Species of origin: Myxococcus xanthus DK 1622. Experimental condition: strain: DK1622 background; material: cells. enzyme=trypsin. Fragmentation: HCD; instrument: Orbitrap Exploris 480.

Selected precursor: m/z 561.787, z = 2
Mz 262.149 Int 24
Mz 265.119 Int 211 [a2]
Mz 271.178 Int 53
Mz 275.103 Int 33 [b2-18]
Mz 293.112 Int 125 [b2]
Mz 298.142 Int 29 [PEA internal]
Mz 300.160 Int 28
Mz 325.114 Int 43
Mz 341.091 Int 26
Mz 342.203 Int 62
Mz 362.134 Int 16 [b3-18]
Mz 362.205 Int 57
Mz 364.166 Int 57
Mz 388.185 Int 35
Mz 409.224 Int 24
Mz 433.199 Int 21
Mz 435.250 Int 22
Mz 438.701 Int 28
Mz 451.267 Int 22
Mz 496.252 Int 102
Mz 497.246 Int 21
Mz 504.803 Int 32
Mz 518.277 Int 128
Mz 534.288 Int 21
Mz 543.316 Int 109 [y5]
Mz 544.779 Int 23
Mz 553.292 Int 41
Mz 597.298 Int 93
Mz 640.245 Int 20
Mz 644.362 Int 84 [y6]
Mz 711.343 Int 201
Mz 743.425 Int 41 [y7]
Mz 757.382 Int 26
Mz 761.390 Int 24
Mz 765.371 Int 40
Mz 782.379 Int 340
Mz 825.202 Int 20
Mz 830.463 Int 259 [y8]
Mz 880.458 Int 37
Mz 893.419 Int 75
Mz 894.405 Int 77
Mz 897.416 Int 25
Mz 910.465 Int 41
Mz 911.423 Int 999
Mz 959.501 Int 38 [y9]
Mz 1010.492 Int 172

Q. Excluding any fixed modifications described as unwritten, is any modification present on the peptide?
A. No.

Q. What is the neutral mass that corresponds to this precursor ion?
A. Mass (neutral) 1121.559 Da, computed as (m/z − 1.00728) × 2.

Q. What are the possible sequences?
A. YESVTPEAVK
Match probability: 0.99

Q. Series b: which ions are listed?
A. b2.

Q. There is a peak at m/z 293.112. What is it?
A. The annotation at m/z 293.112 is b2, which stands for the first 2 residues (YE), charge 1+.

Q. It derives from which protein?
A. Peptidase M16 (BHS09_00035, A0AAE6FU87), residues 428 to 437 (shared; other genes: 1).